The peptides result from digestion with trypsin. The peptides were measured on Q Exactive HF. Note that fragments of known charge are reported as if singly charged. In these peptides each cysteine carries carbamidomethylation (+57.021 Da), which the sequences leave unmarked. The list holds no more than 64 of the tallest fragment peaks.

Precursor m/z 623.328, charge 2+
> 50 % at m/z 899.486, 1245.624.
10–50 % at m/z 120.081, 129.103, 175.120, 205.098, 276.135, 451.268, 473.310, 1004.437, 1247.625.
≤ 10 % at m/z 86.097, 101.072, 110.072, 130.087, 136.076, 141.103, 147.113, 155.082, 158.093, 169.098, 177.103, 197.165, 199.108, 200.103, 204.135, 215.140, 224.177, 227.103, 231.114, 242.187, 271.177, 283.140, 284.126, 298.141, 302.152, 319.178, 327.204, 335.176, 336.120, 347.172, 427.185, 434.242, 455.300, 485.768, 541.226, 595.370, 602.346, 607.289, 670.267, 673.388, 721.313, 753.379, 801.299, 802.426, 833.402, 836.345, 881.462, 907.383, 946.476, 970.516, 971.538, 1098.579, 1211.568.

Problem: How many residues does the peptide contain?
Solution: The peptide is 12 residues long.

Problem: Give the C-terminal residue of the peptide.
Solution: Lysine (K).

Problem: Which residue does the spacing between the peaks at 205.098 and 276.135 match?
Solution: Between the peaks lies a gap of 71.037, matching alanine (A), for which the residue mass is 71.037.

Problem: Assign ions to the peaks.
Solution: 147.113 = y1 +K; 473.310 = y4 +PTK; 602.346 = y5 +E; 673.388 = y6 +A; 802.426 = y7 +E; 899.486 = y8 +P; 970.516 = y9 +A; 485.768 = y9^2; 1098.579 = y11 +GA; 205.098 = b2 +FG; 276.135 = b3 +A; 347.172 = b4 +A; 129.103 = y1-18; 130.087 = y1-17; 455.300 = y4-18; 177.103 = a2; 319.178 = a4; 200.103 = int(GAA); 298.141 = int(APE); 327.204 = int(PTK); 427.185 = int(PEAE); 120.081 = Imm-F

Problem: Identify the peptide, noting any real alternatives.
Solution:
1. FGAAPEAEPTKK | 0.99

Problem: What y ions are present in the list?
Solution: y1, y4, y5, y6, y7, y8, y9 and y11.